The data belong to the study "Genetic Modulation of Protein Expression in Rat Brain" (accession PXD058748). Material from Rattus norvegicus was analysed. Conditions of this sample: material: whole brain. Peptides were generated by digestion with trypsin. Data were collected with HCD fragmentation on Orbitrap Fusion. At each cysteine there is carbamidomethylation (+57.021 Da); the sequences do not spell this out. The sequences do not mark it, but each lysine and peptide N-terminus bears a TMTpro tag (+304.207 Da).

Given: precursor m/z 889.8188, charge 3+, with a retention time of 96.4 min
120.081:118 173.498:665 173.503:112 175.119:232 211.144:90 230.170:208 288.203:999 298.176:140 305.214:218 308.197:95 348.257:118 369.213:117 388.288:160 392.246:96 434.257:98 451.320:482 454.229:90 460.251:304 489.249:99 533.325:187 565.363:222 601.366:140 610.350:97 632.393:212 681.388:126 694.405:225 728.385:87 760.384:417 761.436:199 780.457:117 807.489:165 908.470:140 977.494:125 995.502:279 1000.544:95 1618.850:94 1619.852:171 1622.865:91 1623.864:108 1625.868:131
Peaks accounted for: 451.32 y1 +K | 565.36 y2 +N | 694.41 y3 +E | 807.49 y4 +L | 434.26 b1 +E | 533.33 b2 +V | 632.39 b3 +V | 761.44 b4 +E | 908.47 b5 +M(+15.99) | 995.50 b6 +S | 977.49 b6-H2O | 298.18 internal-SPL | 454.23 internal-PLEN | 305.21 intact tag
Top hit: EVVEM(+15.99)SPLENAIEVLENK, secure, 99%
Calculated mass: 2666.4334 Da | Mass error: +0.4 ppm | Matched intensity: 35% | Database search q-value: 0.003 | From protein: Dedicator of cytokinesis protein 4 (Dock4, A0A8I5ZNR8) | Neutral mass: 2666.435 Da | Order not shown by the fragments: P7-V14
Further peaks fit a co-eluting peptide: SFAAVIQALDGDIR (2+, m/z 890.50): 175.12 y1 | 288.20 y2 | 460.25 y4 | 610.35 b3 | 681.39 b4 | 780.46 b5 | 1000.54 y9